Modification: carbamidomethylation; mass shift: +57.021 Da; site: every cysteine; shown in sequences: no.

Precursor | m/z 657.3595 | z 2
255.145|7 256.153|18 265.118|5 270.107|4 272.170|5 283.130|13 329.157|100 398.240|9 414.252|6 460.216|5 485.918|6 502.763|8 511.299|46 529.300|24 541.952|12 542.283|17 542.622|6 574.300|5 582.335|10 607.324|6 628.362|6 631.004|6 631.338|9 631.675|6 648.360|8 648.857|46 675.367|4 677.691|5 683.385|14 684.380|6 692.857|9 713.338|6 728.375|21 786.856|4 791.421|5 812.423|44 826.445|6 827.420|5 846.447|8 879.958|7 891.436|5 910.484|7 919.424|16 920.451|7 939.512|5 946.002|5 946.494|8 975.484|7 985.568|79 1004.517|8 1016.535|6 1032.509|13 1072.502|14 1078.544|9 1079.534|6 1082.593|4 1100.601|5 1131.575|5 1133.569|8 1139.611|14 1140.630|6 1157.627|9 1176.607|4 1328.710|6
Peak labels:
985.57	y9+
1100.60	y10+
1157.63	y11+
329.16	b3+
826.45	b8+
939.51	b9+
1139.61	b11+
1082.59	y10-H2O+
542.28	y10-NH3++
648.36	precursor-H2O++
648.86	precursor-NH3++
Best candidate: RGN(deam)GEVVLLAER
Match probability: 0.95
Explained intensity: 37%
Bond coverage: 6 of 11

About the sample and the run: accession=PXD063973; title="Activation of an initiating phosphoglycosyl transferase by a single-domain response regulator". Species sampled: Myxococcus xanthus DK 1622. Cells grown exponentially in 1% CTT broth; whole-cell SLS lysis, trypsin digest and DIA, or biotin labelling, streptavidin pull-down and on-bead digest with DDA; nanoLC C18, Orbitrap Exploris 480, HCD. Sample conditions: strain: DK1622 background; material: cells. The proteins underwent trypsin digestion. Spectra were recorded on Orbitrap Exploris 480 using HCD fragmentation.